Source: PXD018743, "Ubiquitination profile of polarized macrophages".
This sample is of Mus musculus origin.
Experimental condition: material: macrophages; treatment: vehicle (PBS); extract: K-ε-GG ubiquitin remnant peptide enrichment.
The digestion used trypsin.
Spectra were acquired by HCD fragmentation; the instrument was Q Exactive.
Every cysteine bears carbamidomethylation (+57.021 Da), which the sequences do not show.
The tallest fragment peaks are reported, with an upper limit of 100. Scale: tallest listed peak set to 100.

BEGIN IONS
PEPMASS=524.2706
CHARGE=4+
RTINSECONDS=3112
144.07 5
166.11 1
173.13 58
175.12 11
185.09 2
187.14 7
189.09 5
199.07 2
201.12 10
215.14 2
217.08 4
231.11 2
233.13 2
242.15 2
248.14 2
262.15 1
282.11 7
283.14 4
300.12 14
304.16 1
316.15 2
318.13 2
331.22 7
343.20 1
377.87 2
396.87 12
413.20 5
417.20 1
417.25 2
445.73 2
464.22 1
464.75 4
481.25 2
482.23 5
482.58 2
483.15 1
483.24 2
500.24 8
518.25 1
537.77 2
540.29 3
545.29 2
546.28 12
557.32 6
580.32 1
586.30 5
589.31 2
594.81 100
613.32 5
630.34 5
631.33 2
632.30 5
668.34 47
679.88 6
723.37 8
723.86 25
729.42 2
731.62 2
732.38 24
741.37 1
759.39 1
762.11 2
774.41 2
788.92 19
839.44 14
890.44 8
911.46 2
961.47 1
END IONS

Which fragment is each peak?
175.12 is y1+ | 331.22 is y2+ | 166.11 is y2++ | 557.32 is y4+ | 464.75 is y6++ | 546.28 is y7++ | 594.81 is y8++ | 396.87 is y8+++ | 668.34 is y9++ | 732.38 is y10++ | 788.92 is y11++ | 839.44 is y12++ | 201.12 is b2+ | 316.15 is b3+ | 417.20 is b4+ | 518.25 is b5+ | 631.33 is b6+ | 759.39 is b7+ | 540.29 is y4-NH3+ | 911.46 is y6-NH3+ | 537.77 is y7-NH3++ | 586.30 is y8-NH3++ | 723.37 is y10-H2O++ | 723.86 is y10-NH3++ | 500.24 is b5-H2O+ | 613.32 is b6-H2O+ | 741.37 is b7-H2O+ | 173.13 is a2+ | 187.14 is int(TL-CO) | 189.09 is int(DT-CO) | 199.07 is int(DT-H2O) | 215.14 is int(TL) | 217.08 is int(DT) | 242.15 is int(LQ) | 300.12 is int(DTT-H2O) | 318.13 is int(DTT) | 343.20 is int(TLQ) | 632.30 is int(PYK[GG]E)

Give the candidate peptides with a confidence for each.
1. SLDTTLQFPYK[GG]EPERR - almost certain

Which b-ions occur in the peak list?
b2, b3, b4, b5, b6 and b7.

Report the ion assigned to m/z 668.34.
mz=668.34; ion=y9++; description=the last 9 residues (FPYKEPERR), charge 2+

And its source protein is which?
Proto-oncogene vav (Vav1, P27870), residues 756 to 771.

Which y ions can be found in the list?
y1, y2, y4, y6, y7, y8, y9, y10, y11 and y12.